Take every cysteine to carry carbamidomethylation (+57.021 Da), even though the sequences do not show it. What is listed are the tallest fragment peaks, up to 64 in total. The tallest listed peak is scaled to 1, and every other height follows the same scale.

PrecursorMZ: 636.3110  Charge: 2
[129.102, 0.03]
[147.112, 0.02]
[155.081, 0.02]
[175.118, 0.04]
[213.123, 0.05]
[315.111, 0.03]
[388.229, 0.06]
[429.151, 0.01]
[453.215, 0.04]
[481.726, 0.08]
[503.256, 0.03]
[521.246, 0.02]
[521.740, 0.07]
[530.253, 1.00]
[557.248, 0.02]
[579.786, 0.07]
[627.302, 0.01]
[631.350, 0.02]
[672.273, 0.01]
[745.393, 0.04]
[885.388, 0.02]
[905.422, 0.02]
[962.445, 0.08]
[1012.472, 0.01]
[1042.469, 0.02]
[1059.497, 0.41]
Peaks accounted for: 175.118 is y1 +R, 388.229 is y3 +NV, 503.256 is y4 +D, 631.350 is y5 +K, 745.393 is y6 +N, 905.422 is y7 +C, 453.215 is y7^2, 962.445 is y8 +G, 481.726 is y8^2, 1059.497 is y9 +P, 530.253 is y9^2, 579.786 is y10^2 +V, 213.123 is b2 +[Acetyl]-AV, 1042.469 is y9-NH3, 521.246 is y9-H2O^2, 521.740 is y9-NH3^2, 627.302 is precursor-H2O^2, 155.081 is int PG, 315.111 is int PGC, 429.151 is int PGCN, 557.248 is int PGCNK, 672.273 is int PGCNKD
Possible peptides:
  [Acetyl]-AVPGCNKDNVR (almost certain)
Mods: acetylation on the N-terminus; Elemental formula: C51H86N18O18S; Error: -1.1 ppm; Bonds covered: 9 of 10; Protein: Protein SREK1IP1 (Srek1ip1, Q4V9W2); Residues: 2-12; Measured neutral mass: 1270.607 Da

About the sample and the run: Sample: Mus musculus. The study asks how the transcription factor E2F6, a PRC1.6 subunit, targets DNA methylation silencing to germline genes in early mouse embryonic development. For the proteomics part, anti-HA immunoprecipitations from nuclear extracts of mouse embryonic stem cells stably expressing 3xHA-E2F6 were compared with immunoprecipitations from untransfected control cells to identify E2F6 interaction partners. Conditions of this sample: strain: E14TG2a embryonic stem cells; material: nuclear extract; genotype: 3xHA-E2F6 expressing; treatment: anti-HA immunoprecipitation. Mass spectrometer used: Q Exactive Plus.